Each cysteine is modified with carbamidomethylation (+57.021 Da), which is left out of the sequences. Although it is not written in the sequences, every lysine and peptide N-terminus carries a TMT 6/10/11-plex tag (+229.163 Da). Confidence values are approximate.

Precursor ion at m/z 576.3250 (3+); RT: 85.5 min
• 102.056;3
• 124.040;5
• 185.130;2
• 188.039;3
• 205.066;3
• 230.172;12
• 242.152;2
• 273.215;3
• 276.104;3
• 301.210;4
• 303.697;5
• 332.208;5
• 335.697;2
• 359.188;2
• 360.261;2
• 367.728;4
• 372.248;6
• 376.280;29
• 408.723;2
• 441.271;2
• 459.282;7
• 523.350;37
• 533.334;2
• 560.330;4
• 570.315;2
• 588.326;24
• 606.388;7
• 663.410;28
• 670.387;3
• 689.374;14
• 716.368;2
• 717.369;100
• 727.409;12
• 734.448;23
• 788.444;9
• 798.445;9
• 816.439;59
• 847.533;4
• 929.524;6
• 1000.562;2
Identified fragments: 376.280 -> y(1), 523.350 -> y(2), 670.387 -> y(3), 335.697 -> y(3)²⁺, 727.409 -> y(4), 798.445 -> y(5), 301.210 -> b(1), 372.248 -> b(2), 459.282 -> b(3), 588.326 -> b(4), 717.369 -> b(5), 816.439 -> b(6), 929.524 -> b(7), 1000.562 -> b(8), 606.388 -> y(3)-CH4SO, 303.697 -> y(3)-CH4SO²⁺, 663.410 -> y(4)-CH4SO, 734.448 -> y(5)-CH4SO, 847.533 -> y(6)-CH4SO, 441.271 -> b(3)-H2O, 273.215 -> a(1), 560.330 -> a(4), 689.374 -> a(5), 788.444 -> a(6), 185.130 -> internal IA, 205.066 -> internal GM[Oxidation], 242.152 -> internal IAG, 276.104 -> internal AGM[Oxidation], 102.056 -> immonium E, 230.172 -> whole tag
Putative peptide: AASEEVIAGM[Oxidation]FK [high]
PTMs: oxidation on M10 | Chemical formula: C71[13C]8H129N15[15N]2O23S | Precursor error: +8.9 ppm | Bond coverage: 11 of 11 | Order taken from the database: none

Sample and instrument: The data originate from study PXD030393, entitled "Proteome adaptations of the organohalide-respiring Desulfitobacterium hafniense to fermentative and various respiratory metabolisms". Sample source (organism): Desulfitobacterium hafniense DCB-2. Sample details: strain: DCB-2; material: cells; extract: OFF-Gel peptide fraction; fraction: 02. Protease used: trypsin. Peptides were fragmented with HCD and the spectra were recorded on Orbitrap Fusion Lumos.